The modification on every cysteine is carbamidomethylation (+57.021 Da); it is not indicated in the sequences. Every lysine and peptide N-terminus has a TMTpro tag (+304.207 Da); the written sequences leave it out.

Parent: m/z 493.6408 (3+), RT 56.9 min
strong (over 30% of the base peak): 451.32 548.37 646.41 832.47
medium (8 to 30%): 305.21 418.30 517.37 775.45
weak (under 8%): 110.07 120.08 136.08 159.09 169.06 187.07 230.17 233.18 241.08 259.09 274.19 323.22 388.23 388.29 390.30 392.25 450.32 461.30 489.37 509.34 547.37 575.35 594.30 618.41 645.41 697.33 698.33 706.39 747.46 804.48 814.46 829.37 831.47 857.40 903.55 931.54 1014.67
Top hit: LVEEGVPK, 99%
Modified residues: only the fixed ones
Chemical formula: C55[13C]14H117N11[15N]4O19
Monoisotopic mass: 1477.9001 Da
Explained intensity: 84%
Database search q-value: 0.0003
Protein: Acetyl-coenzyme A transporter 1 (Slc33a1, Q6AYY8)
Peaks accounted for: 169.06 is int. EG-H2O | 187.07 is int. EG | 241.08 is int. EE-H2O | 259.09 is int. EE | 305.21 is intact tag | 390.30 is a1 | 418.30 is b1 | 451.32 is y1 | 489.37 is a2 | 517.37 is b2 | 548.37 is y2 | 618.41 is a3 | 646.41 is b3 | 747.46 is a4 | 775.45 is b4 | 804.48 is a5 | 814.46 is b5-H2O | 832.47 is b5 | 903.55 is a6 | 931.54 is b6

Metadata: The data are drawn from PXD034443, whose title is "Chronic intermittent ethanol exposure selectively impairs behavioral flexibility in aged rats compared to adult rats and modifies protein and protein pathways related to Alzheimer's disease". The sample was obtained from Rattus norvegicus. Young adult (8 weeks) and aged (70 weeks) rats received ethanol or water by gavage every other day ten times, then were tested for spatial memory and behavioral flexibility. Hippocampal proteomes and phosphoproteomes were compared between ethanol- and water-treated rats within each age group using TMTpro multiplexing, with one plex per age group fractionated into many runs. The sample: material: hippocampus; time: young adult (8 weeks old at start); tmt mix: ethanol gavage and water gavage rats; fraction: 24. Protein cleavage by trypsin. Spectra were acquired on Q Exactive HF.